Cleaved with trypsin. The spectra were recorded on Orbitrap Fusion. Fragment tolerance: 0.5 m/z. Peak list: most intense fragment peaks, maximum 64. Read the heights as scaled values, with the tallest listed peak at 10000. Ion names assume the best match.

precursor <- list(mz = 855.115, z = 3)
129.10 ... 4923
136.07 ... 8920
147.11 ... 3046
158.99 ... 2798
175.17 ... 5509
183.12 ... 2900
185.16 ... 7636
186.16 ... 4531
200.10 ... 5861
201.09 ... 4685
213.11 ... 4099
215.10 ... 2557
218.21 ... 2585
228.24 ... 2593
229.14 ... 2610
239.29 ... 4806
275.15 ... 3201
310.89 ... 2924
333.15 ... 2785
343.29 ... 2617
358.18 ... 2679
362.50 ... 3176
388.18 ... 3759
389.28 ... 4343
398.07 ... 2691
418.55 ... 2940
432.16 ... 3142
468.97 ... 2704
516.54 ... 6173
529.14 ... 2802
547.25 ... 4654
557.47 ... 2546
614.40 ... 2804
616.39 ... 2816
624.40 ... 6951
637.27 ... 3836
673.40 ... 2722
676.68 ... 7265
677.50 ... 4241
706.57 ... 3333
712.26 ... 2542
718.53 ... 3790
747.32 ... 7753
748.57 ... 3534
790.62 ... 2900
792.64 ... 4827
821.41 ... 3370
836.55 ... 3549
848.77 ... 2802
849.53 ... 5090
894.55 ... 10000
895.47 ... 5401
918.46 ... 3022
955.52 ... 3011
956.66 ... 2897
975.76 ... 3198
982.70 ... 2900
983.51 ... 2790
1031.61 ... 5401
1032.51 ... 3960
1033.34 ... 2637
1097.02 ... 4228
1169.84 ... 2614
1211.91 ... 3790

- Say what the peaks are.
  y1 175.17, y3 333.15, y5 547.25, y7 747.32, y8 894.55, y9 1031.61, y9++ 516.54, y16+++ 614.40, b6 624.40, b7++ 362.50, b8 836.55, b11 1211.91, b15+++ 557.47, b18+++ 673.40, a2 228.24, prec-H2O+++ 849.53, immonium Y 136.07, y8 13C 895.47, y9 13C 1032.51

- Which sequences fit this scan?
    VRPGVDVLFLDTGYHFAETIGTR (very strong, 99%)

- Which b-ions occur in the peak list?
  b6, b7, b8, b11, b15 and b18.